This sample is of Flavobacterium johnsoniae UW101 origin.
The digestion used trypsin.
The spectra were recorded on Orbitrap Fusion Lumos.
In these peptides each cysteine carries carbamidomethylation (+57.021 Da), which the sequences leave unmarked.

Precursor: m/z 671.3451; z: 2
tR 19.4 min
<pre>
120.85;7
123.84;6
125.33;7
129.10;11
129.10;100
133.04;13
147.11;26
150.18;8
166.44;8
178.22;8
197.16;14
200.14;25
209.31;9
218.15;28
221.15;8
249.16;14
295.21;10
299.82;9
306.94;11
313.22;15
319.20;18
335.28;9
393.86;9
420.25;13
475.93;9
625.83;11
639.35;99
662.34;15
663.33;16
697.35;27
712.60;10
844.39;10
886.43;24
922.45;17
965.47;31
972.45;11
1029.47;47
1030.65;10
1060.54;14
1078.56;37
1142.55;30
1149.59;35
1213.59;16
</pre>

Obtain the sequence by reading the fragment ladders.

At charge 2+, a precursor m/z of 671.3451 gives a neutral mass of 1340.676 Da.

y-ion ladder, read starting at the C-terminus, from H2O plus a proton (19.018):
y1 147.11: +128.09 = K
y2 218.15: +71.04 = A
y3 319.20: +101.05 = T
y4 420.25: +101.05 = T
y 697.35: +277.10 = a gap consistent with N + Y
y 844.39: +147.04 = M(+15.99)
y 972.45: +128.06 = a gap consistent with Q, or A + G
y 1029.47: +57.02 = G
y 1142.55: +113.08 = L/I
y 1213.59: +71.04 = A
Whole peptide (MH+) minus the last y ion: 128.09 = K

b series, read from the N-terminus, starting from a proton (1.007):
b2 200.14: +199.13 = a gap consistent with A + K
b3 313.22: +113.08 = L/I
b 922.45: +609.23 = an unread stretch

Together the steps give KALG<gap 128.06>M(+15.99)<gap 277.10>TTAK, with each open stretch written as its mass. Mass does not tell L from I, so L stands for either.

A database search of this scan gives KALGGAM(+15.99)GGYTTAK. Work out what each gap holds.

GA accounts for the 128.06 gap (calc. 128.059).
GGY accounts for the 277.10 gap (calc. 277.106).
The peptide's calculated mass is 1340.676 Da.

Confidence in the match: very high, 99%
Ion assignments: 129.10 y1-H2O; 147.11 y1; 200.14 b2; 218.15 y2; 295.21 b3-H2O; 313.22 b3; 319.20 y3; 420.25 y4; 639.35 prec-CH4SO^2; 662.34 prec-H2O^2; 697.35 y7; 844.39 y8; 922.45 b10; 965.47 y11-CH4SO; 972.45 y10; 1029.47 y11; 1060.54 b12-CH4SO; 1078.56 y12-CH4SO; 1142.55 y12; 1149.59 y13-CH4SO; 1213.59 y13